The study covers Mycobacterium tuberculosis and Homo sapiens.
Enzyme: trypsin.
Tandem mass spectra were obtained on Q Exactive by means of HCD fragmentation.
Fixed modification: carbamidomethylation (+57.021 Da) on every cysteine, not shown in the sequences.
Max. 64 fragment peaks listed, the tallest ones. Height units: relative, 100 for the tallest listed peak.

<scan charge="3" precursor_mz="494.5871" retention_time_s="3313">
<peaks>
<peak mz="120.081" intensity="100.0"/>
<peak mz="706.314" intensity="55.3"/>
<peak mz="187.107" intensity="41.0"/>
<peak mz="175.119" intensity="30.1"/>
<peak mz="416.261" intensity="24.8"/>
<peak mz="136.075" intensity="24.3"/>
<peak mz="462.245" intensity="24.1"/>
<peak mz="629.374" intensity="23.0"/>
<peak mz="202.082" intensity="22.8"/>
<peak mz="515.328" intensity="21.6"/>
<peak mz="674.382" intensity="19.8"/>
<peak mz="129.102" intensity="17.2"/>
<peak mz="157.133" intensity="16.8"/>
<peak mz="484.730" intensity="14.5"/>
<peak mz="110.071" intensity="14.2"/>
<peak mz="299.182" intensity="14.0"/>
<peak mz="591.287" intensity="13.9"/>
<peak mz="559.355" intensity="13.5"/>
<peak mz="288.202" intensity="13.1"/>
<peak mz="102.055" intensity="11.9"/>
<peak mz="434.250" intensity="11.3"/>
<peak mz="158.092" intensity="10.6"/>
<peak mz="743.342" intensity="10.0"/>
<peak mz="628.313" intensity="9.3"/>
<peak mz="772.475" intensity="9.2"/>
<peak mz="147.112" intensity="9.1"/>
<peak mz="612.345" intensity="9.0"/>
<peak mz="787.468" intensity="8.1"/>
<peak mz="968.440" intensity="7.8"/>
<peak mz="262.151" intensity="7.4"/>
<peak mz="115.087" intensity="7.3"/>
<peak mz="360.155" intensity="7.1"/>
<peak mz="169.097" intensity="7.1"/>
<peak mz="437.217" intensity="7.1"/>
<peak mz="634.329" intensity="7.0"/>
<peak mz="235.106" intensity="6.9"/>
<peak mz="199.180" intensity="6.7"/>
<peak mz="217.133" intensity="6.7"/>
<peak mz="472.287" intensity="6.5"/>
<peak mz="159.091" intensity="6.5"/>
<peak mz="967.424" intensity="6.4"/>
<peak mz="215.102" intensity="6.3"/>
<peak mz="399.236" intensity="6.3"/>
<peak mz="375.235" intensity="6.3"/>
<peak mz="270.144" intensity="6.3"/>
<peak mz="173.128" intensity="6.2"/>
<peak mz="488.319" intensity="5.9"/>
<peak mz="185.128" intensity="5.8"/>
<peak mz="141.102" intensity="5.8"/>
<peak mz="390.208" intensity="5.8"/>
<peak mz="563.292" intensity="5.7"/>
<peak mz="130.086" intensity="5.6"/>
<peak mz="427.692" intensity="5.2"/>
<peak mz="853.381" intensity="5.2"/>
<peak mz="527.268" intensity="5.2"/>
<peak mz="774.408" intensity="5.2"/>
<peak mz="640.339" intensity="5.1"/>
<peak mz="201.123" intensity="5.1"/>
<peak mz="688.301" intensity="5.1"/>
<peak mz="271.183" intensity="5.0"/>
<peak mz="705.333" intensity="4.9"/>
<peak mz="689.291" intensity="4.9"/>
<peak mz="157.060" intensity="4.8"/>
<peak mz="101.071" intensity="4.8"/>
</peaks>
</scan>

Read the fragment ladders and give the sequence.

The precursor has m/z 494.5871 and charge 3+, which gives a neutral mass of 1480.739 Da.

Take water plus a proton (19.018) as the start and read the y series from the C-terminus:
y1 175.119: +156.101 = R
y2 288.202: +113.083 = L/I
y3 416.261: +128.059 = Q
y4 515.328: +99.067 = V
y5 629.374: +114.046 = N
From the final y ion to the whole peptide (MH+): 852.37 = a stretch that the mass alone does not identify

For the b series, read from the N-terminus and start from a proton (1.007):
b? 299.182: +298.175 = a stretch that the mass alone does not identify
b? 462.245: +163.063 = Y
b? 591.287: +129.042 = E
b? 706.314: +115.027 = D
b? 853.381: +147.067 = F
b? 967.424: +114.043 = N

Result: <gap 298.175>YEDFNVQLR, incomplete where a mass is shown. Read L as L or I.

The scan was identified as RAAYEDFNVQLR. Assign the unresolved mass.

- RAA: calculated 298.175, observed 298.175
Peptide mass: 1480.742 Da (calculated).

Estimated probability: 99%
Fragment ions:
175.12	y1
288.20	y2
416.26	y3
515.33	y4
629.37	y5
299.18	b3
462.25	b4
591.29	b5
706.31	b6
853.38	b7
967.42	b8
158.09	y1-17
399.24	y3-17
612.35	y5-17
688.30	b6-18
689.29	b6-17
434.25	a4
563.29	a5
235.11	int AY
101.07	imm Q
102.06	imm E
120.08	imm F
136.08	imm Y